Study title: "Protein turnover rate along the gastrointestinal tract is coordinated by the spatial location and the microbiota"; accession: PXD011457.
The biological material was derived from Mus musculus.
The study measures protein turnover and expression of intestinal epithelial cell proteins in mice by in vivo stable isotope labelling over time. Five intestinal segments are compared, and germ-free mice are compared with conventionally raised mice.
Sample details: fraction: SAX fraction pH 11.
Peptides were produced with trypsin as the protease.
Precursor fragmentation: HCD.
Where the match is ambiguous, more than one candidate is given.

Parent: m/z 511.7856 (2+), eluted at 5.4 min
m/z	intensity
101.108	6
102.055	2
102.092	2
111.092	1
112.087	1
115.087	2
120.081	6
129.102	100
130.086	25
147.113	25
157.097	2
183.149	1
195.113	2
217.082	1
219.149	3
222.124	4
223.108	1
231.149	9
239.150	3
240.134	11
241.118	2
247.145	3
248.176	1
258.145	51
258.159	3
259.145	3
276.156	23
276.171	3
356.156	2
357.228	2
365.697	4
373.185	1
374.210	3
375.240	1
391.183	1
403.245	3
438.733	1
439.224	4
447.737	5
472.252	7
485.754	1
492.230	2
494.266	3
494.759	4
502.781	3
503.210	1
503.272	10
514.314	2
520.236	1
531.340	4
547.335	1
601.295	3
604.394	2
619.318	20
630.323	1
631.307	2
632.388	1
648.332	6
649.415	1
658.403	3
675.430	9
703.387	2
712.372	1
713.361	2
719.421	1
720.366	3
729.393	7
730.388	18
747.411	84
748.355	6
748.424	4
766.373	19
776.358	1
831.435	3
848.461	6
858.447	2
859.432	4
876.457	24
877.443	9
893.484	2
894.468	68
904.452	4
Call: KFVRTDEK - 0.99
Modifications: none; Molecular formula: C45H75N13O14; Calculated monoisotopic mass: 1021.5556 Da; Mass error: +1.0 ppm; Bond coverage: 7 of 7; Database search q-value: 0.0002; Protein: Microsomal glutathione S-transferase 1 (Mgst1, Q91VS7); Position in protein: 61-68; Taxon: Mus musculus; Precursor neutral mass: 1021.557 Da; Order taken from the database: none
Ions assigned:
101.108	a1
102.055	imm(E)
112.087	imm(R-NH3)
120.081	imm(F)
129.102	y1-H2O
130.086	y1-NH3
147.113	y1
217.082	int TD
219.149	int FV-CO
247.145	int FV
248.176	a2
258.145	y2-H2O
258.159	b2-H2O
259.145	b2-NH3
276.156	y2
276.171	b2
357.228	b3-H2O
365.697	b6-NH3²⁺
373.185	int RTD
374.210	b6²⁺
375.240	b3
391.183	y3
403.245	int FVR
438.733	b7²⁺
439.224	y7-NH3²⁺
447.737	y7²⁺
472.252	int VRTD
492.230	y4
502.781	prec-H2O²⁺
503.272	prec-NH3²⁺
514.314	b4-NH3
531.340	b4
604.394	a5
630.323	y5-H2O
631.307	y5-NH3
632.388	b5
648.332	y5
719.421	a6
730.388	b6-NH3
747.411	b6
848.461	a7
858.447	b7-H2O
859.432	b7-NH3
876.457	b7
877.443	y7-NH3
894.468	y7